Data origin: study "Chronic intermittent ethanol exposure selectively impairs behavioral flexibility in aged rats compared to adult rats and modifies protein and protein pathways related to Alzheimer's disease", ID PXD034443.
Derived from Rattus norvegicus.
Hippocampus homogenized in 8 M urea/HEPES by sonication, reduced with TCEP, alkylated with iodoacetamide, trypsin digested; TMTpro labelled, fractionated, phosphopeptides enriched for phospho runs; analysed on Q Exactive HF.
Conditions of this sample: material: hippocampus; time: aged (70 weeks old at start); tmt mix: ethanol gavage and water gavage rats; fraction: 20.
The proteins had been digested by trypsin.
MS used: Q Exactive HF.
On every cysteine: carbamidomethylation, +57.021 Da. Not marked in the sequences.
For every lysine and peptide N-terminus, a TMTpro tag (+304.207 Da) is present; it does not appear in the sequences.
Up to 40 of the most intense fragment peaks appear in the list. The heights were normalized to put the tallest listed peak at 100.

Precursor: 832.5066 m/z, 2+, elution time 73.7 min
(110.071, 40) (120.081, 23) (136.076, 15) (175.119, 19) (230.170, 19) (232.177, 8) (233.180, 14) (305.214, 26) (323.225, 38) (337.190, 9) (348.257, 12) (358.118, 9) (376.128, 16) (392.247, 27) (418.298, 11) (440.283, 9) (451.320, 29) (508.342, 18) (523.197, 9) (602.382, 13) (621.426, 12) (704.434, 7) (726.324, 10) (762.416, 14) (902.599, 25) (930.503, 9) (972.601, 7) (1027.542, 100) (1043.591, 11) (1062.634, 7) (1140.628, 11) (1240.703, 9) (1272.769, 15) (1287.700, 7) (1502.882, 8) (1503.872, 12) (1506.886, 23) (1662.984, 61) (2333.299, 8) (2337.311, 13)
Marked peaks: tag ion (305.21) | b1 (392.25) | y1 (451.32) | y2 (508.34) | b3 (602.38) | y3 (621.43) | b4 (762.42) | y6 (902.60) | b6 (930.50) | b7 (1043.59) | y7 (1062.63) | y9 (1272.77)
ID: SPICPALLGK, 0.99
Formula: C63[13C]14H132N14[15N]4O19S
Precursor mass error: -0.1 ppm
Protein: NAD-dependent protein deacylase sirtuin-5, mitochondrial (Sirt5, Q68FX9)
Protein positions: 178-187
Taxon: Rattus norvegicus
Order not shown by the fragments: P2-I3, P5-A6